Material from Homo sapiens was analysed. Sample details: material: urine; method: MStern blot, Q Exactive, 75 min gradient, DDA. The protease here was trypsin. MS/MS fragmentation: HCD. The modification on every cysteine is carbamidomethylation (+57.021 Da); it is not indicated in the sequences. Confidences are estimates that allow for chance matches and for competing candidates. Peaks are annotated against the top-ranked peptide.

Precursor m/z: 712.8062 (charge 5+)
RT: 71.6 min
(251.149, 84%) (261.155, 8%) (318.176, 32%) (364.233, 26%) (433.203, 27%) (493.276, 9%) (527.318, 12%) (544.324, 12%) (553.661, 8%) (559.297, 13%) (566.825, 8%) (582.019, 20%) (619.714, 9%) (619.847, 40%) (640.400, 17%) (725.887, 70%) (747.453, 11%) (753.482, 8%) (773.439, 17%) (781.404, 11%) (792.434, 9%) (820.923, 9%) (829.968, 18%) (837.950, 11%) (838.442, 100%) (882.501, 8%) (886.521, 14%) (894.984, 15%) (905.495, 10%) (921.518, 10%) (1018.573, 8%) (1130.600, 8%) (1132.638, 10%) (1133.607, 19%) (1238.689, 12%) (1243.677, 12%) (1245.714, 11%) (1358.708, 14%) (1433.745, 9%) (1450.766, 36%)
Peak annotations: b2 = 251.149; y2 = 261.155; y3 = 318.176; b3 = 364.233; y4 = 433.203; b4 = 493.276; b15^3 = 553.661; y14^3 = 559.297; b10^2 = 566.825; y10^2 = 619.847; y12^2 = 725.887; b14^2 = 773.439; y13-NH3^2 = 781.404; b7 = 792.434; y14^2 = 838.442; b16^2 = 886.521; y15^2 = 894.984; b10 = 1132.638; y10 = 1238.689; y12-NH3 = 1433.745; y12 = 1450.766
Shortlist: {"LHLEGNKLQVLGKDLLLPQPDLRYLFLN[Deamidated]GNK": "98%"}
Elemental formula: C164H267N43O45; Calculated monoisotopic mass: 3558.9926 Da; Precursor error: +0.6 ppm; Protein match: Leucine-rich alpha-2-glycoprotein (LRG1, P02750); Measured neutral mass: 3558.995 Da; Order not fixed by the main ion series: L1-H2, G5-K7, L8-V10, L11-D14, P18-Q19, P20-D21, L22-L27, N30-K31